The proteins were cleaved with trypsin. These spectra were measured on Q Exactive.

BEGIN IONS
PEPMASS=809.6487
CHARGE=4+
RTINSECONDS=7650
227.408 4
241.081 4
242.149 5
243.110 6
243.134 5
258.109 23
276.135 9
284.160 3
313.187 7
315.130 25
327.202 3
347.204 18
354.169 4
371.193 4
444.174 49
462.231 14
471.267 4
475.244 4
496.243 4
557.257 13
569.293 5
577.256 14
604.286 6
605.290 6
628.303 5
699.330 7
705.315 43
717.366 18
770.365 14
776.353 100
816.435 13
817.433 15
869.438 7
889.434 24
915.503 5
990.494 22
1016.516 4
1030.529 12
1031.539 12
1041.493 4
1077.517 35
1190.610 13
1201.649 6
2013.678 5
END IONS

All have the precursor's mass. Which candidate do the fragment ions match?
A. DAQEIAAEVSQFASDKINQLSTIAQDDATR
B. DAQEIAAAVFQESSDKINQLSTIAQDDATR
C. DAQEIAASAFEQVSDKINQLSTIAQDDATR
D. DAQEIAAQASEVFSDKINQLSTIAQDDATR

B: DAQEIAAAVFQESSDKINQLSTIAQDDATR.

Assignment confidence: high
Ion assignments: 242.149 is internal-QL | 243.110 is internal-NQ | 258.109 is internal-QE | 276.135 is internal-FQ | 313.187 is internal-IAQ | 315.130 is b3 | 327.202 is internal-IAAA | 347.204 is y3 | 371.193 is internal-QEI | 444.174 is b4 | 462.231 is y4 | 557.257 is b5 | 577.256 is y5 | 628.303 is b6 | 699.330 is b7 | 705.315 is y6 | 770.365 is b8 | 776.353 is y7 | 869.438 is b9 | 889.434 is y8 | 990.494 is y9 | 1016.516 is b10 | 1077.517 is y10 | 1190.610 is y11
Probably co-isolated: LEGVDAPTLQEAGLDVVLENWR (3+), giving 243.134 is b2 | 475.244 is y3 | 604.286 is y4 | 717.366 is y5 | 816.435 is y6 | 915.503 is y7 | 1030.529 is y8